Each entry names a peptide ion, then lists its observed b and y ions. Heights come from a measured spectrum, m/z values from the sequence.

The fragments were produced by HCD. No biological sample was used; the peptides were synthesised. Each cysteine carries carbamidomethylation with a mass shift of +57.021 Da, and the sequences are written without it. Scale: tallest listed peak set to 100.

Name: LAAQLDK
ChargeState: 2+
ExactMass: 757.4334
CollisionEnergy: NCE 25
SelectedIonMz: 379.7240
147.113 (6) "y1+"
185.128 (34) "b2+"
256.166 (2) "b3+"
262.140 (9) "y2+"
287.663 (2) "y5++"
375.224 (14) "y3+"
384.224 (3) "b4+"
503.282 (8) "y4+"
574.320 (100) "y5+"
645.357 (88) "y6+"
END

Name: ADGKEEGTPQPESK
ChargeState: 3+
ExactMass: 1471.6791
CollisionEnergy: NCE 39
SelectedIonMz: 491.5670
147.113 (14) "y1+"
187.071 (12) "b2+"
230.624 (1) "y4++"
234.145 (58) "y2+"
244.093 (6) "b3+"
343.179 (12) "y6++"
363.187 (8) "y3+"
460.240 (100) "y4+"
501.230 (9) "b5+"
588.299 (2) "y5+"
685.352 (19) "y6+"
687.294 (8) "b7+"
788.342 (5) "b8+"
END

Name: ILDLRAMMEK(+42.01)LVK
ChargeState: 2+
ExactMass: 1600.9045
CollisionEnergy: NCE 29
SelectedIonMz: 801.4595
147.113 (17) "y1+"
227.175 (4) "b2+"
246.181 (15) "y2+"
342.202 (3) "b3+"
359.265 (6) "y3+"
529.371 (7) "y4+"
574.320 (1) "y9++"
611.388 (3) "b5+"
622.331 (31) "b10++"
630.862 (100) "y10++"
658.413 (1) "y5+"
678.873 (8) "b11++"
688.375 (5) "y11++"
744.917 (1) "y12++"
789.454 (3) "y6+"
813.465 (4) "b7+"
920.494 (1) "y7+"
944.506 (5) "b8+"
991.531 (3) "y8+"
1073.548 (12) "b9+"
1243.654 (19) "b10+"
1356.738 (21) "b11+"
1375.744 (1) "y11+"
1455.806 (16) "b12+"
END

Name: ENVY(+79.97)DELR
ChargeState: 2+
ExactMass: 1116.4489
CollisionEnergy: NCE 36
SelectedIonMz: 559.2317
175.119 (90) "y1+"
244.093 (19) "b2+"
288.203 (76) "y2+"
417.246 (34) "y3+"
437.689 (14) "y6++"
532.273 (61) "y4+"
775.302 (100) "y5+"
874.371 (49) "y6+"
988.414 (4) "y7+"
END

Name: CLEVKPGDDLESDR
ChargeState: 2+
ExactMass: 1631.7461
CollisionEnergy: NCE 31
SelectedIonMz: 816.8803
175.119 (9) "y1+"
274.122 (24) "b2+"
377.178 (5) "y3+"
403.165 (57) "b3+"
502.233 (14) "b4+"
566.267 (8) "y10++"
615.802 (3) "y11++"
619.305 (10) "y5+"
630.328 (1) "b5+"
680.323 (4) "y12++"
734.332 (9) "y6+"
736.865 (1) "y13++"
849.358 (1) "y7+"
899.429 (2) "b8+"
906.380 (5) "y8+"
1003.433 (100) "y9+"
1014.456 (2) "b9+"
1131.528 (20) "y10+"
1230.596 (8) "y11+"
1359.639 (6) "y12+"
1458.642 (1) "b13+"
END

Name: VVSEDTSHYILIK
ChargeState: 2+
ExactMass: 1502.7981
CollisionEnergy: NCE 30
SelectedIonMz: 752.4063
147.113 (32) "y1+"
199.144 (50) "b2+"
260.197 (24) "y2+"
286.176 (5) "b3+"
373.281 (19) "y3+"
486.365 (6) "y4+"
545.301 (12) "y9++"
649.428 (13) "y5+"
653.338 (100) "y11++"
702.872 (26) "y12++"
786.487 (12) "y6+"
855.384 (5) "b8+"
873.519 (13) "y7+"
974.567 (20) "y8+"
1018.448 (15) "b9+"
1089.594 (27) "y9+"
1131.532 (19) "b10+"
1218.636 (20) "y10+"
1244.616 (23) "b11+"
1305.668 (84) "y11+"
1357.700 (11) "b12+"
END

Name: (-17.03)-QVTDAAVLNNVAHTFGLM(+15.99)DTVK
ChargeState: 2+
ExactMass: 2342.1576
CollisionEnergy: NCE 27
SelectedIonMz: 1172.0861
147.113 (14) "y1+"
246.181 (9) "y2+"
312.155 (3) "b3+"
347.229 (24) "y3+"
427.182 (21) "b4+"
462.256 (11) "y4+"
498.219 (61) "b5+"
569.257 (100) "b6+"
609.291 (10) "y5+"
668.325 (59) "b7+"
722.375 (3) "y6+"
724.864 (1) "y13++"
779.397 (18) "y7+"
781.409 (15) "b8+"
781.885 (9) "y14++"
782.891 (2) "b15++"
811.402 (2) "b16++"
838.427 (17) "y15++"
887.961 (11) "y16++"
923.480 (10) "y17++"
926.465 (12) "y8+"
958.999 (22) "y18++"
1009.495 (10) "b10+"
1016.512 (3) "y19++"
1027.513 (19) "y9+"
1049.499 (2) "b20++"
1067.036 (4) "y20++"
1108.563 (19) "b11+"
1164.572 (43) "y10+"
1179.600 (1) "b12+"
1235.609 (28) "y11+"
1316.659 (9) "b13+"
1334.677 (6) "y12+"
1417.707 (7) "b14+"
1448.720 (7) "y13+"
1562.763 (11) "y14+"
1564.775 (8) "b15+"
1621.797 (2) "b16+"
1675.847 (12) "y15+"
1734.881 (3) "b17+"
1774.916 (3) "y16+"
1996.943 (1) "b19+"
END

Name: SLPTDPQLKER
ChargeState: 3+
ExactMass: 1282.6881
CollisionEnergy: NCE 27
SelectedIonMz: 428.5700
175.119 (4) "y1+"
201.123 (15) "b2+"
304.162 (2) "y2+"
385.730 (65) "y6++"
432.257 (6) "y3+"
443.243 (12) "y7++"
493.767 (25) "y8++"
542.293 (100) "y9++"
545.341 (7) "y4+"
673.399 (3) "y5+"
770.452 (39) "y6+"
885.479 (11) "y7+"
986.527 (7) "y8+"
END

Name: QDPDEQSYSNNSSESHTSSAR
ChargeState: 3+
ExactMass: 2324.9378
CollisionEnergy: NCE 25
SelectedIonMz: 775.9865
244.093 (25) "b2+"
481.220 (2) "y9++"
521.268 (3) "y5+"
524.736 (5) "y10++"
581.758 (3) "y11++"
585.215 (6) "b5+"
638.779 (8) "y12++"
658.327 (5) "y6+"
682.295 (38) "y13++"
713.274 (5) "b6+"
745.359 (5) "y7+"
763.827 (28) "y14++"
807.343 (66) "y15++"
871.372 (34) "y16++"
935.894 (14) "y17++"
961.433 (2) "y9+"
993.407 (6) "y18++"
1041.933 (100) "y19++"
1048.465 (3) "y10+"
1099.447 (5) "y20++"
END

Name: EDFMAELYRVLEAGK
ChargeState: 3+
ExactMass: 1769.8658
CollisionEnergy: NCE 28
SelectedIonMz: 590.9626
147.113 (1) "y1+"
204.134 (2) "y2+"
245.077 (7) "b2+"
275.171 (5) "y3+"
386.737 (2) "y7++"
392.145 (3) "b3+"
404.214 (2) "y4+"
468.269 (6) "y8++"
517.298 (1) "y5+"
524.811 (12) "y9++"
589.332 (31) "y10++"
616.366 (2) "y6+"
624.851 (100) "y11++"
690.371 (40) "y12++"
763.905 (19) "y13++"
821.419 (4) "y14++"
END

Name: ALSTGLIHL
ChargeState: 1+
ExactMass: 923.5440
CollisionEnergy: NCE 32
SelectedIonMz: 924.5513
185.128 (4) "b2+"
269.161 (100) "y2+"
272.160 (8) "b3+"
382.245 (21) "y3+"
430.230 (21) "b5+"
495.329 (2) "y4+"
543.314 (24) "b6+"
552.350 (7) "y5+"
653.398 (4) "y6+"
656.398 (6) "b7+"
740.430 (6) "y7+"
793.457 (17) "b8+"
853.514 (3) "y8+"
END